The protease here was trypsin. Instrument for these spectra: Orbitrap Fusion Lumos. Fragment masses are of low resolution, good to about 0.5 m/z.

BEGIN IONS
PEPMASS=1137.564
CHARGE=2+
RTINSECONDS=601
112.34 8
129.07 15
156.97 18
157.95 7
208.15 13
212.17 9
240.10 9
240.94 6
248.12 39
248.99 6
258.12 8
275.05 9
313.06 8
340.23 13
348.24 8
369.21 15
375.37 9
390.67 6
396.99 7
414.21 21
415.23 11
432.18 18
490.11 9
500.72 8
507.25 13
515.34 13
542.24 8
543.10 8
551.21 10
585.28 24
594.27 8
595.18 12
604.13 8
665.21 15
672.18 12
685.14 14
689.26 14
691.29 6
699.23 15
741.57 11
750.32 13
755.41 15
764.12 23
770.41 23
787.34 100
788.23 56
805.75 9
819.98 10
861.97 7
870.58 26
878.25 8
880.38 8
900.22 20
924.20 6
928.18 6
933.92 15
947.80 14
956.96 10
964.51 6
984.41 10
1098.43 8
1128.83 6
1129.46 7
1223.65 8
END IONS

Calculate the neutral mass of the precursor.
Multiplying (m/z − 1.00728) by 2 gives a neutral mass of 2273.113 Da.

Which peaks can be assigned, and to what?
129.07 a1 or y1-H2O | 248.12 y2 | 414.21 b3 | 432.18 y4-H2O | 490.11 y5-NH3 | 507.25 y5 | 515.34 a4 | 585.28 b9++ | 672.18 b5 | 764.12 b12++ | 770.41 b6-NH3 | 787.34 b6 | 788.23 b6 M+1

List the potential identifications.
RQEEEDLLRVEEQLGSDTK
Certainty: 0.99
Runners-up: none

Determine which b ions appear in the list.
b3, b5, b6, b9 and b12.

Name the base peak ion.
m/z 787.34 is identified as b6, representing the first 6 residues (RQEEED), charge 1+.

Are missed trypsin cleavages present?
Uncut after R1 and R9; total 2.

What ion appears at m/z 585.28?
m/z 585.28 is assigned as b9++, that is, the first 9 residues (RQEEEDLLR), charge 2+.